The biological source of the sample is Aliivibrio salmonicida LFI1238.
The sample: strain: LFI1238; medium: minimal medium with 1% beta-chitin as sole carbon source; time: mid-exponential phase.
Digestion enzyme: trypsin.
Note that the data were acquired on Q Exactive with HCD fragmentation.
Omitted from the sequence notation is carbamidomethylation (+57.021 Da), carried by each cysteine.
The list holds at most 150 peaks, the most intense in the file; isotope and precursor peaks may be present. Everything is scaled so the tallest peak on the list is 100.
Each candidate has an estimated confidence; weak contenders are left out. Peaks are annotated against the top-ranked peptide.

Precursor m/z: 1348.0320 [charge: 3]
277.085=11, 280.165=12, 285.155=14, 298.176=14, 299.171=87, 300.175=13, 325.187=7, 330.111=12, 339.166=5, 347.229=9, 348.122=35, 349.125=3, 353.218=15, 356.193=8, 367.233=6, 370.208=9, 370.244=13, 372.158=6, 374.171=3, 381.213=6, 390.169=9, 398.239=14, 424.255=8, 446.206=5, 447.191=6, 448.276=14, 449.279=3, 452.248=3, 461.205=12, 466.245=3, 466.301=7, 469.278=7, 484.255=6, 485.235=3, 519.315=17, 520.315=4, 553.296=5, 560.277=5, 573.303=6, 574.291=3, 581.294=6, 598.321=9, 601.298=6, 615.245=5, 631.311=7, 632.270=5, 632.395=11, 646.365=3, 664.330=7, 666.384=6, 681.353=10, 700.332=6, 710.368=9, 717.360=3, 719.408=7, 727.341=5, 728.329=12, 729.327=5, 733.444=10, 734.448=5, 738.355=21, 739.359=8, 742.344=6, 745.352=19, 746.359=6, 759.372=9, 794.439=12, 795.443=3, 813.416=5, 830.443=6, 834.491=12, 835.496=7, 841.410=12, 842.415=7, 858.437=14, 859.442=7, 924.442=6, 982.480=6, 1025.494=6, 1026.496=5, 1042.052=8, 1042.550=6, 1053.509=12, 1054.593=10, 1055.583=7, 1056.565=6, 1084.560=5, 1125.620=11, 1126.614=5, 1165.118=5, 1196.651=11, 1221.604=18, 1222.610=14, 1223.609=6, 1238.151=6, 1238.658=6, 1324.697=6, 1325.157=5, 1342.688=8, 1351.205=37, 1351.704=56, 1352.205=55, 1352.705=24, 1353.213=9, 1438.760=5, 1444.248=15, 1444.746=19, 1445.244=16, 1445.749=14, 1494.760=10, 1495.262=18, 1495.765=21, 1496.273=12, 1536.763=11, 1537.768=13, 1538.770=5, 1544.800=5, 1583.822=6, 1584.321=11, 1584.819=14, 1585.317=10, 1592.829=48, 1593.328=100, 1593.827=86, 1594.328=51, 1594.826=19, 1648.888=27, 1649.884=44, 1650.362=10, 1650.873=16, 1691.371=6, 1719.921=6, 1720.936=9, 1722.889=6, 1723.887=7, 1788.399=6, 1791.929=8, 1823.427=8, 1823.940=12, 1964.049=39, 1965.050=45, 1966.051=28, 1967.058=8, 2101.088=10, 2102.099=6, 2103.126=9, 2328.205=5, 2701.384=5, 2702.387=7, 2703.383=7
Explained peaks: 347.229 = y_3+ +SLK, 448.276 = y_4+ +T, 519.315 = y_5+ +A, 632.395 = y_6+ +L, 733.444 = y_7+ +T, 367.233 = y_7++, 834.491 = y_8+ +T, 1054.593 = y_10+ +GY, 1125.620 = y_11+ +A, 1196.651 = y_12+ +A, 1324.697 = y_13+ +Q, 1648.888 = y_16+ +PLN, 1719.921 = y_17+ +A, 1964.049 = y_19+ +PF, 2101.088 = y_20+ +H, 2328.205 = y_23+ +GGI, 1238.151 = y_24++ +F, 2701.384 = y_26+ +PE, 1351.205 = y_26++, 1444.248 = y_27++ +W, 1592.829 = y_30++ +PVT, 1722.889 = y_32++ +M(ox)L, 299.171 = b_3+ +LNA, 398.239 = b_4+ +V, 469.278 = b_5+ +A, 598.321 = b_6+ +E, 745.352 = b_7+ +M(ox), 858.437 = b_8+ +L, 1438.760 = b_13+, 1494.760 = b_28++, 1042.052 = y_20-H2O++, 1342.688 = y_26-NH3++, 1583.822 = y_30-H2O++, 381.213 = b_4-NH3+, 452.248 = b_5-NH3+, 581.294 = b_6-NH3+, 681.353 = b_7-CH4SO+, 727.341 = b_7-H2O+, 728.329 = b_7-NH3+, 794.439 = b_8-CH4SO+, 841.410 = b_8-NH3+, 370.244 = a_4+, 717.360 = a_7+, 830.443 = a_8+, 277.085 = internal-EM(ox), 280.165 = internal-PVT-H2O, 285.155 = internal-NAV, 298.176 = internal-PVT, 325.187 = internal-PLN, 330.111 = internal-AEM(ox)-H2O, 348.122 = internal-AEM(ox), 356.193 = internal-LNQ, 372.158 = internal-EM(ox)L-H2O, 374.171 = internal-PEF, 390.169 = internal-EM(ox)L, 447.191 = internal-VAEM(ox), 461.205 = internal-AEM(ox)L, 484.255 = internal-PVTW, 601.298 = internal-PEFGGI, 300.175 = b_3+ iso1, 349.125 = internal-AEM(ox) iso1, 449.279 = y_4+ iso1, 520.315 = y_5+ iso1, 729.327 = b_7-NH3+ iso1, 734.448 = y_7+ iso1, 746.359 = b_7+ iso1, 795.443 = b_8-CH4SO+ iso1, 835.496 = y_8+ iso1, 842.415 = b_8-NH3+ iso1, 859.442 = b_8+ iso1, 1042.550 = y_20-H2O++ iso1, 1126.614 = y_11+ iso1, 1238.658 = y_24++ iso1, 1351.704 = y_26++ iso1, 1352.205 = y_26++ iso2, 1352.705 = y_26++ iso3, 1444.746 = y_27++ iso1, 1445.244 = y_27++ iso2, 1445.749 = y_27++ iso3, 1495.262 = b_28++ iso1, 1495.765 = b_28++ iso2, 1496.273 = b_28++ iso3, 1584.321 = y_30-H2O++ iso1, 1584.819 = y_30-H2O++ iso2, 1585.317 = y_30-H2O++ iso3, 1593.328 = y_30++ iso1, 1593.827 = y_30++ iso2, 1594.328 = y_30++ iso3, 1649.884 = y_16+ iso1, 1720.936 = y_17+ iso1, 1965.050 = y_19+ iso1, 1966.051 = y_19+ iso2, 1967.058 = y_19+ iso3, 2102.099 = y_20+ iso1, 2702.387 = y_26+ iso1, 2703.383 = y_26+ iso2
Plausible peptides:
1. LNAVAEM(ox)LPVTWPEFGGIHPFAPLNQAAGYTTLATSLK - 0.99
PTMs: oxidation on M7 | Explained intensity: 78% | Backbone bonds with an ion: 25 of 37 | Source protein: Glycine dehydrogenase (decarboxylating) (gcvP, B6ES35) | Organism: Aliivibrio salmonicida | Observed mass: 4041.074 Da | Order taken from the database: L1-A3, P9-T11, G16-I18, P20-F21, P23-N25, G29-Y30, S36-K38